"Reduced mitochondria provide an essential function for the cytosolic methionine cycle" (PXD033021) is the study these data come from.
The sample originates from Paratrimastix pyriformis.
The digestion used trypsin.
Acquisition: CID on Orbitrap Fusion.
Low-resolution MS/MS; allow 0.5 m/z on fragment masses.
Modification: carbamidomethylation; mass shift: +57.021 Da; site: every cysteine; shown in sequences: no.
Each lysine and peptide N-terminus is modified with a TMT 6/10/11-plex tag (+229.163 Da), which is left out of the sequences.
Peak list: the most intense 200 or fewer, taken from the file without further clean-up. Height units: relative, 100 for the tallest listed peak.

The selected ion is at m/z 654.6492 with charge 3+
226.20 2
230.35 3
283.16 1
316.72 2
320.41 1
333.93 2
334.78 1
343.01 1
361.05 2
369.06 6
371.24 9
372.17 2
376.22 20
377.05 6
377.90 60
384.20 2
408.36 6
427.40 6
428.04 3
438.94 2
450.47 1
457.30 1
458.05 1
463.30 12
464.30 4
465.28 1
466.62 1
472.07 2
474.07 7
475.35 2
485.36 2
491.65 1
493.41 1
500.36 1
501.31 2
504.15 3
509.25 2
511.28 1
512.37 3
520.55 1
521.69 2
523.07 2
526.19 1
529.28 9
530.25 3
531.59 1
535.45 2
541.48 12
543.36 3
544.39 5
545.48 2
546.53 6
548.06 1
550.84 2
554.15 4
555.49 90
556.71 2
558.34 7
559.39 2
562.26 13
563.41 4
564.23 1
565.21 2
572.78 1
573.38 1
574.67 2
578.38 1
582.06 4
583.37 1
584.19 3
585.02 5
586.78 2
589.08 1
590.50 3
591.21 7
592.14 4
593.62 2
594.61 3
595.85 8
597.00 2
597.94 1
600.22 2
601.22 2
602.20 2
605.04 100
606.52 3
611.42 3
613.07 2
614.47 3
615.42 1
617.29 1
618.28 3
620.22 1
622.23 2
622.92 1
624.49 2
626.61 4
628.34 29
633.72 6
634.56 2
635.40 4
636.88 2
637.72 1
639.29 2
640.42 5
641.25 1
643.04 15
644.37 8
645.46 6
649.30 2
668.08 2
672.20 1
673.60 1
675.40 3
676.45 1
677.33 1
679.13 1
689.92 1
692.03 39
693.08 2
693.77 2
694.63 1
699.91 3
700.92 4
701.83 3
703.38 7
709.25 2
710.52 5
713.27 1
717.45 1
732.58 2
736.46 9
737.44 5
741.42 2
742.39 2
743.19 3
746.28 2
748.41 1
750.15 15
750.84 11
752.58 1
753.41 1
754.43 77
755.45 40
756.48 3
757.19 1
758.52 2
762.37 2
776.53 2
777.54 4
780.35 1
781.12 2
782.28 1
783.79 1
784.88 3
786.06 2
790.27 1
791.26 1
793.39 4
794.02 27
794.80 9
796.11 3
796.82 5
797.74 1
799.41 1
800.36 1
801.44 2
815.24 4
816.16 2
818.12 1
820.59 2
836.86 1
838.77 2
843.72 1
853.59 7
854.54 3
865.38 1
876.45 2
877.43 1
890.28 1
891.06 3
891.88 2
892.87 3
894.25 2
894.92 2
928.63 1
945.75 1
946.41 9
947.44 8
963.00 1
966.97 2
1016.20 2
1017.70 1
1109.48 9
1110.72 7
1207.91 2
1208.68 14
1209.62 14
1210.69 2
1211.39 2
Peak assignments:
371.24,y3 +PVR
529.28,y5 +GT
754.43,y7 +PQ
377.90,y7 2+
853.59,y8 +V
793.39,y13 2+
946.41,b5
1109.48,b6 +Y
555.49,b6 2+
1208.68,b7 +V
605.04,b7 2+
736.46,y7-H2O
595.85,b7-H2O 2+
372.17,y3 isotope
530.25,y5 isotope
755.45,y7 isotope
854.54,y8 isotope
Suggested sequence: M[Oxidation]CFMMYVPQGTPVR, 0.70; or MCFM[Oxidation]MYVPQGTPVR, 0.25
Protein: Cofilin (PAPYR_2165, A0ABQ8UTA7) | Location: 81-94